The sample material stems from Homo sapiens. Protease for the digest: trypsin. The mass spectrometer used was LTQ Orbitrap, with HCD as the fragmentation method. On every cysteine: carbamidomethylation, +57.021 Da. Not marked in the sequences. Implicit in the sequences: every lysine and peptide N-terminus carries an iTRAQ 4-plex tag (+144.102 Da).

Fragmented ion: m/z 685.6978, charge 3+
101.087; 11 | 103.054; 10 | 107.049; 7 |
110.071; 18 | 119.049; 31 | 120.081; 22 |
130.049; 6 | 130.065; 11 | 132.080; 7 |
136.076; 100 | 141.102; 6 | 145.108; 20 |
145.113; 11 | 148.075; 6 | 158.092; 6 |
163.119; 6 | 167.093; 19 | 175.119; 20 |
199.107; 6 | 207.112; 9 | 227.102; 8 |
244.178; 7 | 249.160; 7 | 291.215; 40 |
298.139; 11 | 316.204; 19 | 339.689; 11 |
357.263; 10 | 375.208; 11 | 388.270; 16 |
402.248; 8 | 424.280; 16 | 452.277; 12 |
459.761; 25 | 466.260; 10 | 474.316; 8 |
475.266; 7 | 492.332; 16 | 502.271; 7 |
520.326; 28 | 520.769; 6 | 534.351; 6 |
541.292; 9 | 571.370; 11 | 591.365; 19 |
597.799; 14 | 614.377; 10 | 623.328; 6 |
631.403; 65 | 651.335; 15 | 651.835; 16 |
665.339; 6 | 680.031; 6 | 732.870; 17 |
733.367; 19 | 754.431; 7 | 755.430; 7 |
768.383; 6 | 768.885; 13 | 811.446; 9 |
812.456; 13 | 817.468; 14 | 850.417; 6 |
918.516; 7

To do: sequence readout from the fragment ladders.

Precursor m/z 685.6978 at 3+ works out to 2054.072 Da neutral mass.

y series, read from the C-terminus, starting from water plus a proton (19.018):
y1 175.119: +156.101 = R
y3 534.351: +359.232 = possibly K(+144.10) + S (order not shown)
y4 631.403: +97.052 = P
y? 817.468: +186.065 = possibly W, or A + D, or E + G (order not shown)
y? 918.516: +101.048 = T
How far from the last y ion to MH+? 1136.56 = a gap of unknown composition

b ladder (N-terminus first), start = proton (1.007):
b1 244.178: +243.171 = V with the terminal +144.10
b2 357.263: +113.085 = L/I
b3 520.326: +163.063 = Y
b4 591.365: +71.039 = A
b5 754.431: +163.066 = Y
b6 811.446: +57.015 = G

The complement of y 918.516 lies 326.12 from b 811.446: maybe Y + Y

That gives VLYAYG<gap 326.12>T<gap 186.065>P<gap 359.232>R; these steps do not settle the rest. L = Leu or Ile.

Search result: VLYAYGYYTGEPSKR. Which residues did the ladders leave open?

326.12 = YY (calculated 326.127)
186.065 = GE (calculated 186.064)
359.232 = SK[iTRAQ4plex] (calculated 359.229)
Whole peptide: calculated 2054.072 Da, measured 2054.072.

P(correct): 99%
Fragment assignments: Y immonium 136.076 | y4 631.403 | b3 520.326 | y7^2 459.761 | whole tag 145.108 | y1 175.119 | b4 591.365 | y4^2 316.204 | y11^2 M+1 733.367 | y11^2 732.870 | a3 492.332 | y10^2 M+1 651.835 | y10^2 651.335 | y6 817.468 | b2 357.263 | y4-NH3 614.377 | b6 811.446 | y8^2 541.292 | int(EP) 227.102 | b5 754.431 | b1 244.178 | y7 918.516 | int(EP-CO) 199.107 | y1-NH3 158.092 | y3 534.351 | prec-NH3^3 680.031 | y12^2 768.383